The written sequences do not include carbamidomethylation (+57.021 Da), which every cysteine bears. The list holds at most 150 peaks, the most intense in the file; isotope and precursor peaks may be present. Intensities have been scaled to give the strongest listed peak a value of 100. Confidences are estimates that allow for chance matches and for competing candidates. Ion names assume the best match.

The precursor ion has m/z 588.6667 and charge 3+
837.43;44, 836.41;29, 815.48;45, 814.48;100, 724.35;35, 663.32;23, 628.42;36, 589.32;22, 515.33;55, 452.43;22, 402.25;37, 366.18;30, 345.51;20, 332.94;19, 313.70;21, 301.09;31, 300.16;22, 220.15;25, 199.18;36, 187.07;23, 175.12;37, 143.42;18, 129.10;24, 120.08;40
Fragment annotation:
175.12  y1 +R
402.25  y3 +IN
515.33  y4 +I
628.42  y5 +L
814.48  y7 +GE
366.18  b3 +LDH
724.35  b6 +LMN
837.43  b7 +L
187.07  internal GE
300.16  internal IGE
815.48  y7 isotope
Candidates, best first:
- LDHLMNLIGELIINR	0.99
Modified residues: none; Elemental formula: C78H134N22O22S; Mass error: +1.1 ppm; Matched intensity: 58%; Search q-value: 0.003; Residues the ladder does not order: L1-H3, L4-N6, G9-E10, I13-N14

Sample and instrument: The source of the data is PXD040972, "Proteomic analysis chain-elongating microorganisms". Conditions of this sample: organism: Clostridium kluyveri-dominated enrichment culture; material: cell pellet; medium: mineral medium. The proteins underwent trypsin digestion. Mass spectrometer: Q Exactive. Fragmentation method: HCD.